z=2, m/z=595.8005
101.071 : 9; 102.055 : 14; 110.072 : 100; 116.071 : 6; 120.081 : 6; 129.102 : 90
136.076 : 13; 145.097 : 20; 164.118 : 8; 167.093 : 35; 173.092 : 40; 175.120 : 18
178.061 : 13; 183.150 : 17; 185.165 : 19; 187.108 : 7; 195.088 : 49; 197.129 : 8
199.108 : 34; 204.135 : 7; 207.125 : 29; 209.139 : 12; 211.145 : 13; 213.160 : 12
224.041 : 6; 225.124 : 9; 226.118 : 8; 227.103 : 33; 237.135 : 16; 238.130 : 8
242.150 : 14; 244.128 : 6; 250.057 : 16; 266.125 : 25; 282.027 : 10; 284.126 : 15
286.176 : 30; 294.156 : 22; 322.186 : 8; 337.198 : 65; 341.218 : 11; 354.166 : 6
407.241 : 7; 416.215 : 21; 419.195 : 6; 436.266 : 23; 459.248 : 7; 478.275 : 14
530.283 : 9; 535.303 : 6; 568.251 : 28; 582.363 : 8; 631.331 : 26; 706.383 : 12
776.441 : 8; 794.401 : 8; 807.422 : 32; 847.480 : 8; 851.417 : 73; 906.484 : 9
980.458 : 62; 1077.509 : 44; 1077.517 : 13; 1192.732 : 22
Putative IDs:
  LPEGYTAHFR (99%)
Chemical formula: C55H79N15O15; Calculated mass: 1189.5880 Da; Explained intensity: 32%; Backbone bonds with an ion: 9 of 9; From protein: Sucrose-6-phosphate hydrolase (sacA, P07819); Protein positions: 152-161; Organism: Bacillus subtilis; Observed mass: 1189.586 Da; Residues the ladder does not order: none
Labelled peaks:
101.071 : 9 <?>; 102.055 : 14 <Imm-E>; 110.072 : 100 <Imm-H>; 116.071 : 6 <?>; 120.081 : 6 <Imm-F>; 129.102 : 90 <?>
136.076 : 13 <Imm-Y>; 145.097 : 20 <?>; 164.118 : 8 <?>; 167.093 : 35 <?>; 173.092 : 40 <?>; 175.120 : 18 <y1>
178.061 : 13 <?>; 183.150 : 17 <a2>; 185.165 : 19 <?>; 187.108 : 7 <?>; 195.088 : 49 <?>; 197.129 : 8 <?>
199.108 : 34 <?>; 204.135 : 7 <?>; 207.125 : 29 <?>; 209.139 : 12 <?>; 211.145 : 13 <b2>; 213.160 : 12 <?>
224.041 : 6 <?>; 225.124 : 9 <?>; 226.118 : 8 <?>; 227.103 : 33 <?>; 237.135 : 16 <?>; 238.130 : 8 <?>
242.150 : 14 <?>; 244.128 : 6 <?>; 250.057 : 16 <?>; 266.125 : 25 <?>; 282.027 : 10 <?>; 284.126 : 15 <internal PEG>
286.176 : 30 <?>; 294.156 : 22 <?>; 322.186 : 8 <y2>; 337.198 : 65 <?>; 341.218 : 11 <?>; 354.166 : 6 <?>
407.241 : 7 <?>; 416.215 : 21 <?>; 419.195 : 6 <?>; 436.266 : 23 <?>; 459.248 : 7 <y3>; 478.275 : 14 <?>
530.283 : 9 <y4>; 535.303 : 6 <?>; 568.251 : 28 <?>; 582.363 : 8 <?>; 631.331 : 26 <y5>; 706.383 : 12 <?>
776.441 : 8 <?>; 794.401 : 8 <y6>; 807.422 : 32 <?>; 847.480 : 8 <?>; 851.417 : 73 <y7>; 906.484 : 9 <?>
980.458 : 62 <y8>; 1077.509 : 44 <y9>; 1077.517 : 13 <?>; 1192.732 : 22 <?>

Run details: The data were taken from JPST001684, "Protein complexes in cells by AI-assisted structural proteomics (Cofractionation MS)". In terms of species, the sample is from Bacillus subtilis subsp. subtilis str. 168. Sample details: strain: 168. The digest was prepared with trypsin. Instrument | Q Exactive.